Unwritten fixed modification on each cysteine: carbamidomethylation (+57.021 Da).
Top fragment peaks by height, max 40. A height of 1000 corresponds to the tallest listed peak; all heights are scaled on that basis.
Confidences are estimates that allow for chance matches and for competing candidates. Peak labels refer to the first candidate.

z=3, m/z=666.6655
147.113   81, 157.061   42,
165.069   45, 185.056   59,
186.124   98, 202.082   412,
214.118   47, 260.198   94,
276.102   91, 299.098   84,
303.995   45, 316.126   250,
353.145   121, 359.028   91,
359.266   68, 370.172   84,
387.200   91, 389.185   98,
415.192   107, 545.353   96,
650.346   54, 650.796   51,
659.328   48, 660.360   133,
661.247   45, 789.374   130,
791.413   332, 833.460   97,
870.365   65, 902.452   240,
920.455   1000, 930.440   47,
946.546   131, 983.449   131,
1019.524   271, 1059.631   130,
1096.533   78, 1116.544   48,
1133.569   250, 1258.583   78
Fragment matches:
| m/z | ion |
|---|---|
| 789.374 | y6 |
| 902.452 | y7 |
| 870.365 | b7 |
| 983.449 | b8 |
| 1096.533 | b9 |
Candidate peptides:
1. YIHPDDELILEDELQR | probable
Mods: none
Elemental formula: C88H136N22O31
Precursor error: +0.2 ppm
Explained intensity: 12%
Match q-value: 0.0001
Protein's organism: Bos taurus
Neutral mass: 1996.975 Da
Order not fixed by the main ion series: Y1-E7, E11-R16

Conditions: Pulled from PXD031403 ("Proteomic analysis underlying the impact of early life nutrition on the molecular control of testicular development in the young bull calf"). The sample under study is from Bos taurus. Conditions of this sample: material: testes parenchyma. The proteins had been digested by trypsin. The peptide ions were fragmented by HCD; the mass spectrometer was Q Exactive.